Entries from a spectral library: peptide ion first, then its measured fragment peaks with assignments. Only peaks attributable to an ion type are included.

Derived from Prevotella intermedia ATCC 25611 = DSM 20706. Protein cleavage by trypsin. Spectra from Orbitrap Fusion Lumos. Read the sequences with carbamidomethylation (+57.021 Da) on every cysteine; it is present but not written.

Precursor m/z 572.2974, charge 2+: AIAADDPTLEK
84.080,17 "immonium K-NH3"
86.096,49 "immonium L/I"
129.102,100 "y1-H2O"
130.086,13 "y1-NH3"
147.113,31 "y1"
157.133,69 "a2"
185.128,37 "b2"
256.166,10 "b3"
258.108,9 "internal-AAD"
587.341,27 "y5"
636.301,8 "b7-H2O"
702.366,16 "y6"
817.396,14 "y7"
888.431,13 "y8"
959.467,55 "y9"
Confidence: good